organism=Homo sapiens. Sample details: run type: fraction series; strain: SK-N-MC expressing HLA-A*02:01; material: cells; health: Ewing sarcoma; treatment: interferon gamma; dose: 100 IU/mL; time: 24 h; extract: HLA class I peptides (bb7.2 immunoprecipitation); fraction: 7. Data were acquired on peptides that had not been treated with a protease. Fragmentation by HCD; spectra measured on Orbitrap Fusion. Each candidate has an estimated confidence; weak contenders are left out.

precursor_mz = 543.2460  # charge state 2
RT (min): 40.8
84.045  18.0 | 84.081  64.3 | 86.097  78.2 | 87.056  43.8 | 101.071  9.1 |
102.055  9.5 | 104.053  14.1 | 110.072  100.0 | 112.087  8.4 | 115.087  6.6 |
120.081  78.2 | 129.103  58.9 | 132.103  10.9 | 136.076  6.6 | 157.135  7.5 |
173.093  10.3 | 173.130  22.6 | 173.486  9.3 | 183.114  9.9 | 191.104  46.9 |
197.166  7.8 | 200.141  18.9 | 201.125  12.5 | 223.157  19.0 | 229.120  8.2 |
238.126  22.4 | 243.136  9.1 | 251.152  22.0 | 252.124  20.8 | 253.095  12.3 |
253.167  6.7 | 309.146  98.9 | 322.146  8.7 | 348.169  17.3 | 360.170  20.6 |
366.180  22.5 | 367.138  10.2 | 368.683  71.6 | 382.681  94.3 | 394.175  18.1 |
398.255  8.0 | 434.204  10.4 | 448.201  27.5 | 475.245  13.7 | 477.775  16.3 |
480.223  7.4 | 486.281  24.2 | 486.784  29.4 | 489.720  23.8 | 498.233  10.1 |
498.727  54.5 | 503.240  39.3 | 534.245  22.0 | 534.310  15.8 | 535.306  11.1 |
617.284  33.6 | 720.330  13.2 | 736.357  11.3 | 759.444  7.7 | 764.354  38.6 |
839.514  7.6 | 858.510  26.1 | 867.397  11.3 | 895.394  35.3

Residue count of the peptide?
Residues: 9.

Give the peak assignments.
  110.072 Imm-H
  309.146 b5^2
  382.681 b6^2
  120.081 Imm-F
  86.097 Imm-L/I
  498.727 b8^2
  191.104 y2
  87.056 Imm-N
  503.240 b4
  764.354 b6
  895.394 b7
  617.284 b5
  448.201 b7^2
  489.720 b8-H2O^2
  366.180 b3
  534.245 p-H2O^2
  251.152 b2
  252.124 b4^2
  223.157 a2
  348.169 b3-H2O
  104.053 Imm-M
  475.245 a4
  201.125 internal-LD-CO
  253.095 internal-DH
  736.357 a6
  867.397 a7
  173.093 y2-H2O
  367.138 internal-DHN
  322.146 y3
  229.120 internal-LD
  480.223 internal-LDHN

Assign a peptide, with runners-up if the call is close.
#1 HLDHNFMTA: 0.99

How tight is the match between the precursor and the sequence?
The error is +1.3 ppm relative to the theoretical m/z of 543.2453.

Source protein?
DNA mismatch repair protein Msh3 (MSH3, P20585), residues 275 to 283.

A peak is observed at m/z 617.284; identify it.
Ion b5 is the peak at m/z 617.284: the first 5 residues (HLDHN), charge 1+.

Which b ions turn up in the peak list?
b2, b3, b4, b5, b6, b7 and b8.